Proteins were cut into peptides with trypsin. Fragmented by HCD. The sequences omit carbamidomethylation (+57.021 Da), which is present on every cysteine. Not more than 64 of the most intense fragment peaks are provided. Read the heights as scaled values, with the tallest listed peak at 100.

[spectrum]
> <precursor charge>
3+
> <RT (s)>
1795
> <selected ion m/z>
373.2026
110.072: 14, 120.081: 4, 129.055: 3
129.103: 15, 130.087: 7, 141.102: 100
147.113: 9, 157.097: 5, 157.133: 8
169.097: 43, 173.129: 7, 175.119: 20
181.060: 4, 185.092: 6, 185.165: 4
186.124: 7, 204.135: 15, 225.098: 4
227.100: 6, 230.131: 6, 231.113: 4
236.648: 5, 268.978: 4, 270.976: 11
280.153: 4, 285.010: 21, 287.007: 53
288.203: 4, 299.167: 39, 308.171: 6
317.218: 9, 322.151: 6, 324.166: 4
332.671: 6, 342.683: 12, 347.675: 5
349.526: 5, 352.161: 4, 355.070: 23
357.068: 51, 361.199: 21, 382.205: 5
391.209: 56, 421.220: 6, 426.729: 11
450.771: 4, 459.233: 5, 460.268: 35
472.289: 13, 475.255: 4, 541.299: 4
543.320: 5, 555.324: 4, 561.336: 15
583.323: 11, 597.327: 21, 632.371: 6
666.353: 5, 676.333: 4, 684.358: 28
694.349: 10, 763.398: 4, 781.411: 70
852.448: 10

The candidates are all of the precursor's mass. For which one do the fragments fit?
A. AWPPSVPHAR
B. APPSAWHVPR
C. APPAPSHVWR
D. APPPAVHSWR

Option C. Matched b and y ions per candidate: 1 for A, 6 for B, 13 for C and 8 for D.

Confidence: firm, 99%
Interpreted peaks: imm H at 110.072, a2 at 141.102, int. PS-CO at 157.097, b2 at 169.097, y1 at 175.119, int. PS at 185.092, int. SH at 225.098, y4²⁺ at 299.167, int. PSH at 322.151, int. SHV at 324.166, y5²⁺ at 342.683, y9³⁺ at 349.526, y2 at 361.199, y6-H2O²⁺ at 382.205, y6²⁺ at 391.209, int. PSHV at 421.220, y7²⁺ at 426.729, y3 at 460.268, y8²⁺ at 475.255, y4 at 597.327, y5-H2O at 666.353, y5 at 684.358, y6-H2O at 763.398, y6 at 781.411, y7 at 852.448